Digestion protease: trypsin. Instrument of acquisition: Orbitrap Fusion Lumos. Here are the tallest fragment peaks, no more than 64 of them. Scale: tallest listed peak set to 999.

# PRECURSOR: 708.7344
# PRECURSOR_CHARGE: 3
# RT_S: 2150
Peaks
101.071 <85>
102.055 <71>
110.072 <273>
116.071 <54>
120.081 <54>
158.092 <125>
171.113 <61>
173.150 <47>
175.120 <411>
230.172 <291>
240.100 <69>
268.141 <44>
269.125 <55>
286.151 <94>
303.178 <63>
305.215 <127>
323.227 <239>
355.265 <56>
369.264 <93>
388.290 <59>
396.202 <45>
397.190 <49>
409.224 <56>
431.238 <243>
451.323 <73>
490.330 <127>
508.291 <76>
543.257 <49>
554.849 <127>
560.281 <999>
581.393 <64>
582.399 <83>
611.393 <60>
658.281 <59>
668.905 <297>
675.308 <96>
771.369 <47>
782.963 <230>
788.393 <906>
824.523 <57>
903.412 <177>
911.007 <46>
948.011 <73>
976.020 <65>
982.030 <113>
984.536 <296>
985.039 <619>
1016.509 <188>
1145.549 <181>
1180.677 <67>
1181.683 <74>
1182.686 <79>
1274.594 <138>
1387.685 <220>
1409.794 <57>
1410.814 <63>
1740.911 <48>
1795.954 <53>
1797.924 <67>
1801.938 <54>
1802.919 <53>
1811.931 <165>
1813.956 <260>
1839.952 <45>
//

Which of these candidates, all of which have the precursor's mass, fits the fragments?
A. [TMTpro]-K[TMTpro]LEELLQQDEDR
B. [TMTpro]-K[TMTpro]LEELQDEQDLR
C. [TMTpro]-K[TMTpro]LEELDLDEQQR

C, peptide [TMTpro]-K[TMTpro]LEELDLDEQQR.

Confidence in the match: firm, 99%
Assigned peaks: 101.071 imm(Q), 102.055 imm(E), 158.092 y1-NH3, 175.120 y1, 286.151 y2-NH3, 303.178 y2, 305.215 whole tag, 369.264 b1++, 431.238 y3, 490.330 b3++, 543.257 y4-NH3, 554.849 b4++, 560.281 y4, 611.393 b5++, 658.281 y5-NH3, 668.905 b6++, 675.308 y5, 771.369 y6-NH3, 782.963 b8++, 788.393 y6, 903.412 y7, 1016.509 y8, 1145.549 y9, 1274.594 y10, 1387.685 y11